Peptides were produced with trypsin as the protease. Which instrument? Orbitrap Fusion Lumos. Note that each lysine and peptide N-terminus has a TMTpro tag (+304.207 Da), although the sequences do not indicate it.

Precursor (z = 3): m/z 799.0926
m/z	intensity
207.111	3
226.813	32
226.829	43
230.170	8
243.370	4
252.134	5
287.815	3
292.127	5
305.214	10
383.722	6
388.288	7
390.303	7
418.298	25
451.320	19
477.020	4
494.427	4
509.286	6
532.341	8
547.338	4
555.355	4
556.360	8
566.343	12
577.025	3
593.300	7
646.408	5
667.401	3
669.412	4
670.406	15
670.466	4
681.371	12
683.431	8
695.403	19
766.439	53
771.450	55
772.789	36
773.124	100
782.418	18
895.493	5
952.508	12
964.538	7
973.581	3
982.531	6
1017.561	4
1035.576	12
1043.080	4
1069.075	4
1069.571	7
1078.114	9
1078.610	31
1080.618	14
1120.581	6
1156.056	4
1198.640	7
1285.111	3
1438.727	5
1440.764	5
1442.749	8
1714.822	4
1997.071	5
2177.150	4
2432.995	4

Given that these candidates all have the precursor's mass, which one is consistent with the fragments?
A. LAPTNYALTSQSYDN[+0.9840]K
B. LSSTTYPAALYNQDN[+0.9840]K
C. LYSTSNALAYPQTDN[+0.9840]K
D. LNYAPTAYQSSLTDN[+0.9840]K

D, LNYAPTAYQSSLTDN[+0.9840]K. The number of matched b and y ions is 6 for A, 5 for B, 5 for C and 14 for D.

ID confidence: almost certain, 99%
Annotation: 305.21 (tag ion), 390.30 (a1+), 418.30 (b1+), 451.32 (y1+), 532.34 (b2+), 566.34 (y2+), 667.40 (a3+), 681.37 (y3+), 695.40 (b3+), 766.44 (b4+), 782.42 (y4+), 895.49 (y5+), 964.54 (b6+), 982.53 (y6+), 1017.56 (b7-H2O+), 1035.58 (b7+), 1069.57 (y7+), 1198.64 (b8+)